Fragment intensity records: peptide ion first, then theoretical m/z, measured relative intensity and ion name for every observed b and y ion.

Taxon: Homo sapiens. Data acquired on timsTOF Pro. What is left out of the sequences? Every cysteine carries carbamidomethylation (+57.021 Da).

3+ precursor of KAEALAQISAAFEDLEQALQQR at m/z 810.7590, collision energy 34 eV
303.178 [35] = y2
400.219 [51] = b4
431.236 [45] = y3
493.275 [48] = y8 2+
513.303 [82] = b5
527.798 [51] = b11 2+
544.320 [58] = y4
584.340 [16] = b6
601.332 [58] = b12 2+
615.310 [30] = y10 2+
615.357 [24] = y5
688.844 [34] = y11 2+
712.399 [29] = b7
723.367 [16] = b14 2+
724.362 [58] = y12 2+
743.416 [29] = y6
825.483 [57] = b8
844.430 [88] = b16 2+
872.458 [25] = y7
908.460 [47] = b17 2+
912.515 [54] = b9
943.978 [30] = b18 2+
983.552 [29] = b10
985.543 [15] = y8
1054.589 [100] = b11
1100.569 [39] = y9
1201.658 [26] = b12
1229.612 [35] = y10
1445.727 [28] = b14

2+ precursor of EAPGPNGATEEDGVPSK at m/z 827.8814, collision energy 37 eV
331.198 [53] = y3
355.161 [100] = b4
487.287 [39] = y5
566.257 [45] = b6
602.314 [25] = y6
694.315 [81] = b8
860.400 [47] = y8
924.406 [37] = b10
1032.484 [52] = y10
1053.448 [70] = b11
1324.565 [21] = b14
1357.623 [51] = y14

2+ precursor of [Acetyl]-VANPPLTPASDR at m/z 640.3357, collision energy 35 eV
290.146 [58] = y2
377.178 [55] = y3
448.215 [57] = y4
545.268 [52] = y5
735.404 [42] = b7
832.456 [28] = b8
903.493 [100] = b9
1067.548 [36] = y10
1138.585 [32] = y11

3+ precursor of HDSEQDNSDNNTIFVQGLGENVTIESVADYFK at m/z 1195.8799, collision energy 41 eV
572.271 [71] = y4
597.226 [84] = b5
643.309 [43] = y5
679.248 [73] = b12 2+
712.253 [47] = b6
735.790 [92] = b13 2+
742.377 [79] = y6
809.324 [90] = b14 2+
826.296 [81] = b7
829.409 [40] = y7
842.925 [68] = y15 2+
858.858 [87] = b15 2+
935.465 [77] = y17 2+
951.398 [77] = b17 2+
958.452 [52] = y8
984.999 [63] = y18 2+
1007.940 [72] = b18 2+
1058.533 [50] = y19 2+
1100.973 [82] = b20 2+
1115.076 [44] = y20 2+
1142.398 [27] = b10
1157.994 [73] = b21 2+
1172.583 [8] = y10
1207.528 [100] = b22 2+
1258.052 [41] = b23 2+
1271.652 [17] = y11
1314.594 [17] = b24 2+
1357.489 [50] = b12
1379.115 [55] = b25 2+
1385.695 [42] = y12
1470.573 [33] = b13
1507.684 [58] = b28 2+

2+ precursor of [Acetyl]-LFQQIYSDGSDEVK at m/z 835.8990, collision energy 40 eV
375.224 [59] = y3
431.229 [59] = b3
490.251 [46] = y4
559.287 [75] = b4
835.435 [49] = b6
836.363 [100] = y8
1296.574 [26] = b11

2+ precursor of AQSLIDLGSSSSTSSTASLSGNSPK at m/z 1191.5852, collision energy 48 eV
400.219 [71] = b4
502.262 [49] = y5
513.303 [51] = b5
589.294 [58] = y6
628.330 [44] = b6
702.378 [50] = y7
741.414 [47] = b7
789.410 [100] = y8
798.436 [59] = b8
885.468 [50] = b9
1048.527 [78] = y11
1323.639 [45] = y14
1584.735 [74] = y17
1641.756 [13] = y18

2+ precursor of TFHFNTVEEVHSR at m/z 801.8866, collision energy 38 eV
262.151 [44] = y2
386.182 [100] = b3
399.210 [62] = y3
498.278 [44] = y4
533.251 [58] = b4
627.321 [48] = y5
647.294 [16] = b5
748.341 [33] = b6
756.363 [14] = y6
847.410 [48] = b7
855.432 [29] = y7
956.480 [38] = y8
976.452 [31] = b8
1070.522 [8] = y9
1105.495 [24] = b9
1217.591 [12] = y10

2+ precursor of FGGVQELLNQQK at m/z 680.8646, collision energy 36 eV
262.119 [49] = b3
361.187 [29] = b4
403.230 [44] = y3
489.246 [11] = b5
517.273 [100] = y4
618.288 [31] = b6
630.357 [29] = y5
731.372 [25] = b7
743.441 [64] = y6
844.456 [37] = b8
872.484 [60] = y7
1000.542 [44] = y8
1099.611 [23] = y9
1156.632 [19] = y10
1213.654 [32] = y11
1214.616 [27] = b11

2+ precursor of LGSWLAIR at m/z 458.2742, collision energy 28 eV
359.240 [49] = y3
472.324 [93] = y4
658.404 [67] = y5
745.436 [100] = y6
802.457 [64] = y7

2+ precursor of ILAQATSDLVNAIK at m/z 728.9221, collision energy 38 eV
227.175 [18] = b2
260.197 [3] = y2
298.213 [7] = b3
331.234 [5] = y3
426.271 [16] = b4
445.277 [34] = y4
497.308 [17] = b5
544.345 [18] = y5
598.356 [8] = b6
657.429 [25] = y6
685.388 [3] = b7
772.456 [25] = y7
800.415 [8] = b8
859.488 [48] = y8
913.499 [7] = b9
960.536 [89] = y9
1012.567 [2] = b10
1031.573 [100] = y10
1126.610 [4] = b11
1159.632 [33] = y11
1197.647 [3] = b12
1230.669 [57] = y12
1310.731 [1] = b13
1343.753 [6] = y13

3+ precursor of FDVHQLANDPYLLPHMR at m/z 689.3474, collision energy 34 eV
443.218 [42] = y3
513.781 [91] = y8 2+
520.743 [97] = b9 2+
540.271 [89] = y4
569.270 [36] = b10 2+
627.289 [9] = b5
650.801 [77] = b11 2+
653.355 [89] = y5
720.377 [65] = y12 2+
740.373 [71] = b6
766.439 [61] = y6
929.503 [62] = y7
1026.555 [30] = y8
1040.480 [100] = b9
1137.532 [38] = b10
1255.625 [46] = y10